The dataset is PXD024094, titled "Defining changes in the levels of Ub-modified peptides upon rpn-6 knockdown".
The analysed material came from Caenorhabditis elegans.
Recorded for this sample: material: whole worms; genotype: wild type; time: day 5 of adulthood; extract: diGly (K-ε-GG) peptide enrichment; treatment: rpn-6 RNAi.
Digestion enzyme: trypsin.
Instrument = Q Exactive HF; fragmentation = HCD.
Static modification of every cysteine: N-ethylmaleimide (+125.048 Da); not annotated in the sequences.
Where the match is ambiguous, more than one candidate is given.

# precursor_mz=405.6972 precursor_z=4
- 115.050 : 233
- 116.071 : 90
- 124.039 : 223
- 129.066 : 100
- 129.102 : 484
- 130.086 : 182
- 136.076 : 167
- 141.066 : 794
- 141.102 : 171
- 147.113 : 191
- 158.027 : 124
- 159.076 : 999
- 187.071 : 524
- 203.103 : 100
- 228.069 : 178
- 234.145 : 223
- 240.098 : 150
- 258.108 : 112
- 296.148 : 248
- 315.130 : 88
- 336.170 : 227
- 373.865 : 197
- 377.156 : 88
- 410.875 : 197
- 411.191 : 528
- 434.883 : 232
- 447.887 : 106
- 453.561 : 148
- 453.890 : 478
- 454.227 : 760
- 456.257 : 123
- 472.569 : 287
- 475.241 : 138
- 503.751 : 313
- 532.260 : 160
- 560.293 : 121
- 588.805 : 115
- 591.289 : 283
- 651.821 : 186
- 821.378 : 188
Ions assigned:
147.11  y1
234.15  y2
454.23  y4
591.29  y5
296.15  y5²⁺
821.38  y7
411.19  y7²⁺
532.26  y8²⁺
588.81  y9²⁺
187.07  b2
315.13  b3
129.10  y1-H2O
130.09  y1-NH3
159.08  a2
240.10  internal EQ-H2O
258.11  internal EQ
136.08  immonium Y
Likeliest peptide: GEQELK[GG]TEHGYSK [very high, 99%]
Mods: a diglycine remnant of ubiquitin on K6; Error: +0.6 ppm; Intensity explained: 53%; Observed mass: 1618.760 Da